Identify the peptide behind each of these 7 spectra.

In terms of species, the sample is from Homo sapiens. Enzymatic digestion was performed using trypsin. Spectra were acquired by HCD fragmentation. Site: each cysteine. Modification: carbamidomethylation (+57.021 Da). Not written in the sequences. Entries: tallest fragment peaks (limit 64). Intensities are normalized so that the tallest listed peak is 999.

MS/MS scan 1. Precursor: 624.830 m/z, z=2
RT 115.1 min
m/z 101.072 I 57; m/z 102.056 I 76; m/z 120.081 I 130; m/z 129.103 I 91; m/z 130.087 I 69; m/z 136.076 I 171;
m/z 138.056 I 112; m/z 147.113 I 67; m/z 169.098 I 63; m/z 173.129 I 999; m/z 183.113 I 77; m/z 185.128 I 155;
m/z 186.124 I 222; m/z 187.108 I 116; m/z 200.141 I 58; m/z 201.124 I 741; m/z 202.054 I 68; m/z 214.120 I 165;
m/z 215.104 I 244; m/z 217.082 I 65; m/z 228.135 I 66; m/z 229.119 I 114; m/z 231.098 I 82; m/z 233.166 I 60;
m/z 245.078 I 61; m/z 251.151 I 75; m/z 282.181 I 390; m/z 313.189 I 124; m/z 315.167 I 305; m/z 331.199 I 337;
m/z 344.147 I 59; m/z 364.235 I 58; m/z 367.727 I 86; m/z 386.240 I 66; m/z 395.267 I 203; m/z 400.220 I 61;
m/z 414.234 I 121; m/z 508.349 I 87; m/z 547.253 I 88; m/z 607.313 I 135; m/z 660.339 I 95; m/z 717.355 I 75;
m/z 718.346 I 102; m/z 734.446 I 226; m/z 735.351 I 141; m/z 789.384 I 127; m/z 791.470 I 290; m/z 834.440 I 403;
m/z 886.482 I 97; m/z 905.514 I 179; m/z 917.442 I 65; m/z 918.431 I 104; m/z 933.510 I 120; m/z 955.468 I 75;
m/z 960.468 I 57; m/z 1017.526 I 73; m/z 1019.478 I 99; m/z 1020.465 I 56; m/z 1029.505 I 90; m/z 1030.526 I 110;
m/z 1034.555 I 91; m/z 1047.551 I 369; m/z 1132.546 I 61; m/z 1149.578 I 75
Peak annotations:
  147.11 y1
  331.20 y3
  607.31 y5
  834.44 y7
  933.51 y8
  1047.55 y9
  201.12 b2
  315.17 b3
  414.23 b4
  129.10 y1-H2O
  130.09 y1-NH3
  313.19 y3-H2O
  717.36 y6-H2O
  718.35 y6-NH3
  1030.53 y9-NH3
  183.11 b2-H2O
  173.13 a2
  386.24 a4
  186.12 internal VN-CO
  200.14 internal VQ-CO
  214.12 internal VN
  228.14 internal VQ
  101.07 Imm-Q
  102.06 Imm-E
  120.08 Imm-F
Suggested sequence: TVNVVQFEPSK at M+1
Conf.: highly likely, 90%
Modifications: none | Theoretical neutral mass: 1246.6558 Da | From protein: Glycine--tRNA ligase (GARS1, P41250) | Position in protein: 491-501 | Species: Homo sapiens | Observed mass: 1247.645 Da (M+1 peak)

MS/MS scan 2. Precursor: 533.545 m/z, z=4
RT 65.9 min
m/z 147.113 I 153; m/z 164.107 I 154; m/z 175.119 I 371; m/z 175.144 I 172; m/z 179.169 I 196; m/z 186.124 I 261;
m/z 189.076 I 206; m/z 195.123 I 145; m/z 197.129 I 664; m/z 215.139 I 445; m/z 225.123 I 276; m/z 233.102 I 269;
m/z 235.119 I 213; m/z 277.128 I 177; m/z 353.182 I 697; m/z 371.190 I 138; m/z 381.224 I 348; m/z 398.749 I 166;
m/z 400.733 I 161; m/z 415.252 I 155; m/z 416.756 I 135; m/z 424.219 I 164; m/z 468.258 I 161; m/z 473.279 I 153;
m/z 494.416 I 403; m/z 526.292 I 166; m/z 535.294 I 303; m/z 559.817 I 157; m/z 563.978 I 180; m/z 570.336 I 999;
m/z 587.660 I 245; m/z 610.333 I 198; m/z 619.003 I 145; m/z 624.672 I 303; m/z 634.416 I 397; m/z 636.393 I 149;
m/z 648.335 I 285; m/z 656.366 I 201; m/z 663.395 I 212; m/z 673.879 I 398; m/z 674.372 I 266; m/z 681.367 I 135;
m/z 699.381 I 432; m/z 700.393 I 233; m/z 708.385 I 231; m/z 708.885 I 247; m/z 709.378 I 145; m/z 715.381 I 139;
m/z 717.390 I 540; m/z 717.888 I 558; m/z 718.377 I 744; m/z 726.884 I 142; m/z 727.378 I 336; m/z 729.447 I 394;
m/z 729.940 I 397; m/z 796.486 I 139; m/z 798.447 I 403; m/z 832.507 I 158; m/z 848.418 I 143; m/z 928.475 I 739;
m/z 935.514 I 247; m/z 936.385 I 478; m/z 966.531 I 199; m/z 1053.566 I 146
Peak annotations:
  147.11 y1
  381.22 y3
  673.88 y11++
  717.39 y12++
  563.98 y15+++
  587.66 y16+++
  371.19 b3
  708.39 y12-H2O++
  225.12 b2-H2O
  353.18 b3-H2O
  424.22 b4-H2O
  215.14 a2
  708.89 y12-H2O++ iso1
  717.89 y12++ iso1
Suggested sequence: ELQAAGKSPEDLERLLPHK
Conf.: highly likely, 90%
Modifications: none | Theoretical neutral mass: 2130.1433 Da | From protein: Glucose-6-phosphate isomerase (GPI, P06744) | Position in protein: 448-466 | Species: Homo sapiens | Observed mass: 2130.151 Da

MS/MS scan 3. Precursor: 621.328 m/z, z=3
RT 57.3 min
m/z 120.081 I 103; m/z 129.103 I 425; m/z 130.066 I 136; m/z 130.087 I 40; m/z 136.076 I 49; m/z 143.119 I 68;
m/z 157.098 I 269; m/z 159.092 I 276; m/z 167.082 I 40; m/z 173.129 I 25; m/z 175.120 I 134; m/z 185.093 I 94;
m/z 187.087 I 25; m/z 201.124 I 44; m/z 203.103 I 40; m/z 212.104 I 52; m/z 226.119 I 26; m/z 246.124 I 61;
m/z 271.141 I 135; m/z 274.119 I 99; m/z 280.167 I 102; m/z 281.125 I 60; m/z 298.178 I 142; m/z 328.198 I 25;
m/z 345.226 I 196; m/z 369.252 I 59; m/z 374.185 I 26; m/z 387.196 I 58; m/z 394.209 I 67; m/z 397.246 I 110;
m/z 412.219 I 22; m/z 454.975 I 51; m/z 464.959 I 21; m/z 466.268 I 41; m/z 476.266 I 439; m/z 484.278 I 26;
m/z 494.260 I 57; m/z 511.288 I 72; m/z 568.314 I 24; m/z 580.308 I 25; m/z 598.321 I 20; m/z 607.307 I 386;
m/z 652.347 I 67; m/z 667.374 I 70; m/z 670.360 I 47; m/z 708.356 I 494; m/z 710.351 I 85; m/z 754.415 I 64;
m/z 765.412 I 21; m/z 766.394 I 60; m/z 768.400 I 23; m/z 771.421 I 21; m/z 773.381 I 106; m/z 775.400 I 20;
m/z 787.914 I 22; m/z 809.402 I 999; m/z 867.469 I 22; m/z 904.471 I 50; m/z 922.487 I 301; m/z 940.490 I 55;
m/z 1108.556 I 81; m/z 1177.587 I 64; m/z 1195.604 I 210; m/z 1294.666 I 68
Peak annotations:
  175.12 y1
  345.23 y3
  476.27 y4
  607.31 y5
  708.36 y6
  809.40 y7
  922.49 y8
  1108.56 y9
  1195.60 y10
  1294.67 y11
  157.10 b2
  271.14 b3
  568.31 b6
  667.37 b7
  754.42 b8
  940.49 b9
  328.20 y3-NH3
  904.47 y8-H2O
  1177.59 y10-H2O
  787.91 y14-NH3++
  129.10 a2
  167.08 internal PS-H2O
  173.13 internal SL-CO
  185.09 internal PS
  201.12 internal SL
  203.10 internal TT
  212.10 internal NP
  246.12 internal SW-CO
  274.12 internal SW
  280.17 internal PSL-H2O
  298.18 internal PSL
  397.25 internal PSLV
  412.22 internal NPSL
  484.28 internal PSLVS
  670.36 internal PSLVSW
  159.09 Imm-W
Suggested sequence: GVNPSLVSWLTTMMGLR
Conf.: almost certain, 99%
Modifications: none | Theoretical neutral mass: 1860.9590 Da | From protein: Large proline-rich protein BAG6 (BAG6, P46379) | Position in protein: 905-921 | Species: Homo sapiens | Observed mass: 1860.962 Da

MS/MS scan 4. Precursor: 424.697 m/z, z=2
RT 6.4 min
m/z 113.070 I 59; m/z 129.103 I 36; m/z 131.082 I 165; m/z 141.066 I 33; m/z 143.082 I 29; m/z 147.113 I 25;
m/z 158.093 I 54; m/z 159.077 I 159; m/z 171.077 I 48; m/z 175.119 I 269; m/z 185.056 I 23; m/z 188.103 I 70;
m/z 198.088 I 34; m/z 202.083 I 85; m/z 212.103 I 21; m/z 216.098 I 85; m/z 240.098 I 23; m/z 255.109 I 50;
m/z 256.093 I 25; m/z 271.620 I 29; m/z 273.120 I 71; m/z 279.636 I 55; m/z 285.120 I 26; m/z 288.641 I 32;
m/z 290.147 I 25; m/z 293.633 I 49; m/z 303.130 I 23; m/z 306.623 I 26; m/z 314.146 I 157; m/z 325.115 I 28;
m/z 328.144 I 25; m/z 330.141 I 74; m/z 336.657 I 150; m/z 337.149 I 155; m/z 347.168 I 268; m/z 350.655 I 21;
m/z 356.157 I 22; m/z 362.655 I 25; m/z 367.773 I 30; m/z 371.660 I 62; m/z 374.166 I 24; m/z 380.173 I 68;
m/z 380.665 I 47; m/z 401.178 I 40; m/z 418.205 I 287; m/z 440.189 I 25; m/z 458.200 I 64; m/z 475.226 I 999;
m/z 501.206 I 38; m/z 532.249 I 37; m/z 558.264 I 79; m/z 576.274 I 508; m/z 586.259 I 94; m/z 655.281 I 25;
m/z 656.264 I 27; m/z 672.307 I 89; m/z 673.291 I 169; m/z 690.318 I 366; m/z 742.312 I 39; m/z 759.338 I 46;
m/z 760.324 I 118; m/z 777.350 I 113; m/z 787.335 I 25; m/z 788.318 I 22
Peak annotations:
  175.12 y1
  290.15 y2
  347.17 y3
  418.21 y4
  475.23 y5
  576.27 y6
  288.64 y6++
  690.32 y7
  777.35 y8
  159.08 b2
  273.12 b3
  374.17 b4
  158.09 y1-NH3
  330.14 y3-NH3
  401.18 y4-NH3
  458.20 y5-NH3
  558.26 y6-H2O
  279.64 y6-H2O++
  672.31 y7-H2O
  673.29 y7-NH3
  336.66 y7-H2O++
  337.15 y7-NH3++
  759.34 y8-H2O
  760.32 y8-NH3
  380.17 y8-H2O++
  380.67 y8-NH3++
  141.07 b2-H2O
  255.11 b3-H2O
  256.09 b3-NH3
  356.16 b4-H2O
  656.26 b8-H2O
  131.08 a2
  188.10 internal NT-CO
  198.09 internal NT-H2O
  202.08 internal SN
  216.10 internal NT
  285.12 internal SNT-H2O
  303.13 internal SNT
Suggested sequence: ASNTGAGDR
Conf.: almost certain, 99%
Modifications: none | Theoretical neutral mass: 847.3784 Da | From protein: Phosducin (PDC, P20941) | Position in protein: 172-180 | Species: Homo sapiens | Observed mass: 847.379 Da

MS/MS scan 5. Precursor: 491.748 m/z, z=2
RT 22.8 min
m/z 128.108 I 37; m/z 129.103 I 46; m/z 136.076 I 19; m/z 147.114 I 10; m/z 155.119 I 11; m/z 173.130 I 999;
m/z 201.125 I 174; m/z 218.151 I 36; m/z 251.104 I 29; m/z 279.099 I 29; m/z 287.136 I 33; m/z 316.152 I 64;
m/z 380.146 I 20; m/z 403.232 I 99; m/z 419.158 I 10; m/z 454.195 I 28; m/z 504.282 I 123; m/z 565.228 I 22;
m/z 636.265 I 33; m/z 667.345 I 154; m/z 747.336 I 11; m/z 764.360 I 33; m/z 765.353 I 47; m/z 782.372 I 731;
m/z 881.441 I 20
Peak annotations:
  147.11 y1
  218.15 y2
  403.23 y4
  504.28 y5
  667.35 y6
  782.37 y7
  881.44 y8
  201.13 b2
  316.15 b3
  765.35 b7
  129.10 y1-H2O
  764.36 y7-H2O
  747.34 b7-H2O
  173.13 a2
  251.10 internal DY-CO
  279.10 internal DY
  287.14 internal TGQ
  380.15 internal DYT
  136.08 Imm-Y
Suggested sequence: TVDYTGQAK
Conf.: almost certain, 99%
Modifications: none | Theoretical neutral mass: 981.4767 Da | From protein: Syntaxin-11 (STX11, O75558) | Position in protein: 252-260 | Species: Homo sapiens | Observed mass: 981.481 Da

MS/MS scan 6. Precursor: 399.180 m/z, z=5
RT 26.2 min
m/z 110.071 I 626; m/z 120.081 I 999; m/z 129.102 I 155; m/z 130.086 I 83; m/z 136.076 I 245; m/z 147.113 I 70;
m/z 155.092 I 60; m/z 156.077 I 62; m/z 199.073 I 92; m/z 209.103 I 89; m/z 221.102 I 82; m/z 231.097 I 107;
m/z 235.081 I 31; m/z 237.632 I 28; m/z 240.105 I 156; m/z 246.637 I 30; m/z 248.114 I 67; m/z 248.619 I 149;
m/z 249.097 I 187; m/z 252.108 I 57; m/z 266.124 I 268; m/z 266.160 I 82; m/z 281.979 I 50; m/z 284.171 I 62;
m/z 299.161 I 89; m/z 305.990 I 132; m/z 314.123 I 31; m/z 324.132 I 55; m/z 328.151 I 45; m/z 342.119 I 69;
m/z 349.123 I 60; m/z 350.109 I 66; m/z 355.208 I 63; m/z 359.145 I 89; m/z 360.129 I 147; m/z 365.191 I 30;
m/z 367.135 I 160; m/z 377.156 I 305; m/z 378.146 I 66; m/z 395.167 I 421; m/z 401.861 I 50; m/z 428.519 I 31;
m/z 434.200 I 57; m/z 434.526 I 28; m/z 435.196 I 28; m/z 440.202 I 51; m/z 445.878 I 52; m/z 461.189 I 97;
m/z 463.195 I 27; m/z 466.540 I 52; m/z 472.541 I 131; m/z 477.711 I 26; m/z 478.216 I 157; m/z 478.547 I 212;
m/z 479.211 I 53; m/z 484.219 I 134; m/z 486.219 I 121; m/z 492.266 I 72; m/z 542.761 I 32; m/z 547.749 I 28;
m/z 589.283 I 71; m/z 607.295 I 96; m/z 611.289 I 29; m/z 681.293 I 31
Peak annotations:
  147.11 y1
  284.17 y2
  355.21 y3
  492.27 y4
  246.64 y4++
  607.30 y5
  486.22 y8++
  542.76 y9++
  611.29 y10++
  445.88 y11+++
  484.22 y12+++
  266.12 b2
  395.17 b3
  129.10 y1-H2O
  130.09 y1-NH3
  266.16 y2-H2O
  589.28 y5-H2O
  477.71 y8-NH3++
  248.11 b2-H2O
  249.10 b2-NH3
  377.16 b3-H2O
  209.10 internal HA
  252.11 internal NH
  324.13 internal DHA
  365.19 internal NHI
  367.14 internal DNH
  461.19 internal DHAH
  110.07 Imm-H
  120.08 Imm-F
  136.08 Imm-Y
Suggested sequence: HQEFDNHINSYDHAHK
Conf.: almost certain, 99%
Modifications: none | Theoretical neutral mass: 1990.8670 Da | Observed mass: 1990.864 Da

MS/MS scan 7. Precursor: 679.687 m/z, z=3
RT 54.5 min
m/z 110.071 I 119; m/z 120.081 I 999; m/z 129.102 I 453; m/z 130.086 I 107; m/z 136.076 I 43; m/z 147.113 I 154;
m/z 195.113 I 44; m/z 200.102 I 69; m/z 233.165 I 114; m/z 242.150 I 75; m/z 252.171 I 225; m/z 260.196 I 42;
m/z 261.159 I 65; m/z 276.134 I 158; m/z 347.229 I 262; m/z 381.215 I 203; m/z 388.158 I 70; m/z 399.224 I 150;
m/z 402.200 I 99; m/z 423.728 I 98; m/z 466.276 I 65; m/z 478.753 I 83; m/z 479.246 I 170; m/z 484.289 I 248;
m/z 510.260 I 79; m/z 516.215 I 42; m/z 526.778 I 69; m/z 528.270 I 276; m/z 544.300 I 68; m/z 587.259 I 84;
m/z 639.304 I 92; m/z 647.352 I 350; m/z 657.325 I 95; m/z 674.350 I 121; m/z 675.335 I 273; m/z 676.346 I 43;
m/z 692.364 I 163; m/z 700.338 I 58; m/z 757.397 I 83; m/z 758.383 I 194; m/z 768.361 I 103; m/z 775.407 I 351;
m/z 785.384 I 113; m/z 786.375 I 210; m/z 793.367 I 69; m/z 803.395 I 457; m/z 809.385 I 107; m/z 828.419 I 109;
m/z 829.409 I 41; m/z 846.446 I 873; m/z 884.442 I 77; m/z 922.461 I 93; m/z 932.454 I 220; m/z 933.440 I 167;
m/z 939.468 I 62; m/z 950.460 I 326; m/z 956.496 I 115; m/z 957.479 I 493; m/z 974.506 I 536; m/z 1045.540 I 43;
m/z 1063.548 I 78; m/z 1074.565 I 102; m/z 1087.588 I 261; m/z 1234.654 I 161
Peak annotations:
  147.11 y1
  260.20 y2
  347.23 y3
  484.29 y4
  647.35 y5
  775.41 y6
  846.45 y7
  423.73 y7++
  974.51 y8
  1087.59 y9
  544.30 y9++
  1234.65 y10
  399.22 b3
  528.27 b4
  675.34 b5
  803.40 b6
  402.20 b6++
  950.46 b7
  1063.55 b8
  129.10 y1-H2O
  130.09 y1-NH3
  466.28 y4-H2O
  757.40 y6-H2O
  758.38 y6-NH3
  956.50 y8-H2O
  957.48 y8-NH3
  478.75 y8-H2O++
  479.25 y8-NH3++
  381.22 b3-H2O
  510.26 b4-H2O
  657.33 b5-H2O
  785.38 b6-H2O
  786.38 b6-NH3
  932.45 b7-H2O
  933.44 b7-NH3
  1045.54 b8-H2O
  922.46 a7
  200.10 internal QA
  233.17 internal FL-CO
  242.15 internal LQ
  261.16 internal FL
  276.13 internal FQ
  110.07 Imm-H
  120.08 Imm-F
  136.08 Imm-Y
Suggested sequence: (ac)-IKDEFQFLQAQYHSLK
Conf.: almost certain, 99%
Modifications: acetylation on the N-terminus | Theoretical neutral mass: 2036.0367 Da | From protein: Transducin-like enhancer protein 3 (TLE3, Q04726) | Position in protein: 29-44 | Species: Homo sapiens | Observed mass: 2036.039 Da